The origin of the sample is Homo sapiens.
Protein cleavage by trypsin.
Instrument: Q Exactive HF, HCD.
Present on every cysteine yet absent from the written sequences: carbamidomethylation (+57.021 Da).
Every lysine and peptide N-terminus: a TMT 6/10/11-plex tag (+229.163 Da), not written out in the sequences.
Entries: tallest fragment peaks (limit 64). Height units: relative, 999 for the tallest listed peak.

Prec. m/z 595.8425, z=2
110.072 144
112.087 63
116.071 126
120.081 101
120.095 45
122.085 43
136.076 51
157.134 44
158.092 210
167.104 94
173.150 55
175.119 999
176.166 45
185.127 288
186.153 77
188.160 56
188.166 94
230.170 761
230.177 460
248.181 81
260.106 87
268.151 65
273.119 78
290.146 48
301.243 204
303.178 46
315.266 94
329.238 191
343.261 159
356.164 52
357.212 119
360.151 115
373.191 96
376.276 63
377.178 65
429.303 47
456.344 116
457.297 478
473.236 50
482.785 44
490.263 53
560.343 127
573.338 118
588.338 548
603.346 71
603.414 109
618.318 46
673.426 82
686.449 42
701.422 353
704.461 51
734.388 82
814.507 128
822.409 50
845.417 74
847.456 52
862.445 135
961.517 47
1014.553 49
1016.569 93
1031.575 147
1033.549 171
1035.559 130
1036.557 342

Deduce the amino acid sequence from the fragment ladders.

Converting the precursor at m/z 595.8425 (2+) to neutral mass gives 1189.670 Da.

y series from the C-terminal end, starting value H2O + H+ (19.018):
y1 175.119: +156.101 = R
y2 290.146: +115.027 = D
y3 377.178: +87.032 = S
y4 490.263: +113.085 = L/I
y5 603.346: +113.083 = L/I
y6 734.388: +131.042 = M
y7 862.445: +128.057 = Q
Delta (MH+ - last y): 328.23 = V with the terminal +229.16

Stepping through the b ions from the N-terminus, beginning from a proton (1.007):
b1 329.238: +328.231 = V with the terminal +229.16
b2 457.297: +128.059 = Q
b3 588.338: +131.041 = M
b4 701.422: +113.084 = L/I
b5 814.507: +113.085 = L/I
b7 1016.569: +202.062 = a gap that may be A + M, or D + S (this step gives no order)
From the last b ion up to MH+ less water: 156.10 = R

The matched peptide is VQMLLSDR, calculated mass 1189.669 Da. Note that the steps do not separate L from I.

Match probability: 99%
Annotation:
| m/z | ion |
|---|---|
| 175.119 | y1 |
| 230.170 | tag ion |
| 588.338 | b3 |
| 457.297 | b2 |
| 701.422 | b4 |
| 158.092 | y1-NH3 |
| 301.243 | a1 |
| 329.238 | b1 |
| 862.445 | y7 |
| 814.507 | b5 |
| 560.343 | a3 |
| 360.151 | y3-NH3 |
| 373.191 | internal-QML |
| 1016.569 | b7 |
| 260.106 | internal-QM |
| 673.426 | a4 |
| 734.388 | y6 |
| 273.119 | y2-NH3 |
| 845.417 | y7-NH3 |
| 603.346 | y5 |
| 377.178 | y3 |
| 112.087 | imm R-NH3 |
| 490.263 | y4 |
| 473.236 | y4-NH3 |
| 290.146 | y2 |
| 429.303 | a2 |